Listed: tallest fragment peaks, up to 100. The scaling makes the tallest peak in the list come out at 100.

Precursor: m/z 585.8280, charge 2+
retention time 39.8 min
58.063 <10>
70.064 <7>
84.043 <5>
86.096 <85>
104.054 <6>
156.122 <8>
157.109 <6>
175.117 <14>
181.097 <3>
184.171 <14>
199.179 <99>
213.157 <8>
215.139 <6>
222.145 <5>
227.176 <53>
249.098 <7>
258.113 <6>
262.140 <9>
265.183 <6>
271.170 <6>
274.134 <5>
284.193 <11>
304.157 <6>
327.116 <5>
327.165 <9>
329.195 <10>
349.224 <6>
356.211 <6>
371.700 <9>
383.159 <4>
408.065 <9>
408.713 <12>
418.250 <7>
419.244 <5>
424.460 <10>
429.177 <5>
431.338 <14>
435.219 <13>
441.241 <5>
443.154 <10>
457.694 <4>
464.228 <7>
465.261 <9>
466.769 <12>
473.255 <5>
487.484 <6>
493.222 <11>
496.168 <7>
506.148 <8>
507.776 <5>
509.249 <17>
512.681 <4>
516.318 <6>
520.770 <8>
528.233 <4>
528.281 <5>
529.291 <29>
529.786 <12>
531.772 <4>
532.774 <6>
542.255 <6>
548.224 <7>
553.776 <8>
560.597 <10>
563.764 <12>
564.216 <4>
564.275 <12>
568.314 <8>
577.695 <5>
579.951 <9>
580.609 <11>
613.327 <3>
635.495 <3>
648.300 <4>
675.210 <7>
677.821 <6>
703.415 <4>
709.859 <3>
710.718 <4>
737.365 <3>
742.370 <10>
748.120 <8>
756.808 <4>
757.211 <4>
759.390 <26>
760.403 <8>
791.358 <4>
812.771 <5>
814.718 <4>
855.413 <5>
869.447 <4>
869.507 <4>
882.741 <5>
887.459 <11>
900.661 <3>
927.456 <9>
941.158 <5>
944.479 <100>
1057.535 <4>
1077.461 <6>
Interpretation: IIGQQDVIER
Match confidence: 99%
Next best: nothing close
Theoretical neutral mass: 1169.6404 Da
Error: +0.9 ppm
Matched intensity: 49%
Cleavages seen: 7 of 9
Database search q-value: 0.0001
Protein: ATPase AAA (moxR4, I3R418)
Organism: Haloferax mediterranei
Order not shown by the fragments: Q5-D6, V7-I8
Fragment ions:
| m/z | ion |
|---|---|
| 84.043 | immonium E-H2O |
| 86.096 | immonium L/I |
| 157.109 | y1-H2O |
| 175.117 | y1 |
| 199.179 | a2 |
| 213.157 | int. VI |
| 227.176 | b2 |
| 284.193 | b3 |
| 304.157 | y2 |
| 435.219 | y7-H2O^2 |
| 464.228 | y8-NH3^2 |
| 516.318 | y4 |
| 520.770 | y9-NH3^2 |
| 529.291 | y9^2 |
| 613.327 | y5-H2O |
| 742.370 | y6-NH3 |
| 759.390 | y6 |
| 869.447 | y7-H2O |
| 887.459 | y7 |
| 927.456 | y8-NH3 |
| 944.479 | y8 |

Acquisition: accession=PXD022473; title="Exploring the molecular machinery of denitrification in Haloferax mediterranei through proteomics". The sample material stems from Haloferax mediterranei ATCC 33500. Protein cleavage by trypsin. The fragmentation method was CID.